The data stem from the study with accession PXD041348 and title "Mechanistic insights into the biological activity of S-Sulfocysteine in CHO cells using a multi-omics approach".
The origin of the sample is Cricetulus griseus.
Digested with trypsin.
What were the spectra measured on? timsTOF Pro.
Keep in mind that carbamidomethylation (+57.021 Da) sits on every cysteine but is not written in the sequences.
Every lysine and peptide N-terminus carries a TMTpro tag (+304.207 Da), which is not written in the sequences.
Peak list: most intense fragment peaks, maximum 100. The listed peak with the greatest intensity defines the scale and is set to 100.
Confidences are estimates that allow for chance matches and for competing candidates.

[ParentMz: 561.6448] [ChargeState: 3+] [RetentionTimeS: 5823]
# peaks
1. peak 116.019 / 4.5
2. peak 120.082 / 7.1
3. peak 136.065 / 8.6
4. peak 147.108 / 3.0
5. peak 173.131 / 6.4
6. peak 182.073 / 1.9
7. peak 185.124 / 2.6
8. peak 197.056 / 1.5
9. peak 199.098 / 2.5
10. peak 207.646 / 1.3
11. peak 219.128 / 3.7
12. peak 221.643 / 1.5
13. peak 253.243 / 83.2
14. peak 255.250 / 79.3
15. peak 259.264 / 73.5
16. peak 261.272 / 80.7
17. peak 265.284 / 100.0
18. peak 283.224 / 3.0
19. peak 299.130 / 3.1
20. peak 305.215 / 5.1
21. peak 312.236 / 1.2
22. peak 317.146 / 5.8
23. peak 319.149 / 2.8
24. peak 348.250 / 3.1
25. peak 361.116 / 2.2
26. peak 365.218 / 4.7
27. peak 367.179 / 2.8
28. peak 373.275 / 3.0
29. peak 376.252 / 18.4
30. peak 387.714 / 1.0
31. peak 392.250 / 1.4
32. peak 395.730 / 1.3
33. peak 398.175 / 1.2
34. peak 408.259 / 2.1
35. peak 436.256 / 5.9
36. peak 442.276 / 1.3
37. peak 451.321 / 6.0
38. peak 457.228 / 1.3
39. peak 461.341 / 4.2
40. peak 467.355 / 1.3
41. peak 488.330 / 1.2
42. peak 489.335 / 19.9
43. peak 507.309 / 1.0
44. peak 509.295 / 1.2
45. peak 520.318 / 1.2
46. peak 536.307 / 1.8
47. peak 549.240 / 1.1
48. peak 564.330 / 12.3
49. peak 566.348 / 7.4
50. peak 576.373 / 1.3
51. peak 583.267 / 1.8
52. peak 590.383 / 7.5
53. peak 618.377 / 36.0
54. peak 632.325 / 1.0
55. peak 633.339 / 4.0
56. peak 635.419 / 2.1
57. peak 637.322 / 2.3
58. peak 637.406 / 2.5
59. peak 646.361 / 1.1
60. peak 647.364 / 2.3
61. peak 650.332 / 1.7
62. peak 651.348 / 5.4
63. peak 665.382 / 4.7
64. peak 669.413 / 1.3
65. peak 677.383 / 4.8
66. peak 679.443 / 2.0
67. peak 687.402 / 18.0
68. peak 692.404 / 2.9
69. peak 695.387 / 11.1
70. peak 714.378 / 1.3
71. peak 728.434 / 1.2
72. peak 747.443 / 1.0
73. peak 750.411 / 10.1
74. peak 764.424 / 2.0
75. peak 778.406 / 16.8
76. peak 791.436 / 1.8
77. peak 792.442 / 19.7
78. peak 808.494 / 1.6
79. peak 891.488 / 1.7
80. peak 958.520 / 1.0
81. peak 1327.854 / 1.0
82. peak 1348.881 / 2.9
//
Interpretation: ALECLPEDK (99%)
Modifications: only the fixed ones
Molecular formula: C61[13C]14H125N13[15N]4O23S
Theoretical neutral mass: 1681.9206 Da
Matched intensity: 23%
Bond coverage: 8 of 8
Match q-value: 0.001
From protein: Ubiquitin-like modifier-activating enzyme 1 (Uba1, G3IBG3)
Position in protein: 428-436
Organism: Cricetulus griseus
Fragment ions: [(305.215, "whole tag"), (348.250, "a1"), (376.252, "b1"), (387.714, "y4-H2O^2"), (451.321, "y1"), (461.341, "a2"), (489.335, "b2"), (566.348, "y2"), (590.383, "a3"), (618.377, "b3"), (677.383, "y3-H2O"), (695.387, "y3"), (750.411, "a4"), (778.406, "b4"), (792.442, "y4"), (891.488, "b5")]